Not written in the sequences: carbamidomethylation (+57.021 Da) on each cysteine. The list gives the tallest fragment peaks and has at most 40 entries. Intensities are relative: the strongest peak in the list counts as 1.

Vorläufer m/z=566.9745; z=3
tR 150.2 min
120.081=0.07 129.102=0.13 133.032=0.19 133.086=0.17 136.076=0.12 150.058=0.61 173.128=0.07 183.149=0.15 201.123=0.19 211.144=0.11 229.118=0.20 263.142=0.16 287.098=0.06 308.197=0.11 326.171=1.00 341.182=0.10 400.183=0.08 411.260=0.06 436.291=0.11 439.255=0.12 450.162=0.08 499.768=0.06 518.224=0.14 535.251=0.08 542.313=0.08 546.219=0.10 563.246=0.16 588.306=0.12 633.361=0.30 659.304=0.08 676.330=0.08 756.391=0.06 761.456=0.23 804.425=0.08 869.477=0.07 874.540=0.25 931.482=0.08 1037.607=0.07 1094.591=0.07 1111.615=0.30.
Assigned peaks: 150.058 [y1], 263.142 [y2], 588.306 [y5], 229.118 [b2], 400.183 [b4], 563.246 [b5], 676.330 [b6], 804.425 [b7], 499.768 [b9²⁺], 1111.615 [b10], 546.219 [b5-NH3], 659.304 [b6-NH3], 1094.591 [b10-NH3], 201.123 [a2], 535.251 [a5], 287.098 [internal DGN], 308.197 [internal PPI], 326.171 [internal PLD], 436.291 [internal LKPP], 439.255 [internal IPLD], 450.162 [internal DGNY], 633.361 [internal PPIPLD], 136.076 [immonium Y]
Matches:
1. LDGNYLKPPIPLDLM 99%
Bond coverage: 9 of 14
Protein: Prolargin (PRELP, P51888)
Protein positions: 357-371
Organism: Homo sapiens
Observed mass: 1697.902 Da
Termini: one end was not made by the enzyme
Order taken from the database: L1-D2, G3-N4, P11-D13

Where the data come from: The analysed material came from Homo sapiens. Recorded for this sample: material: intervertebral disc; extract: 4M guanidine hydrochloride extract, tryptic peptides; fraction: high pH reversed-phase fraction 2. Cleavage enzyme: trypsin. Setup: Orbitrap Fusion Lumos, HCD.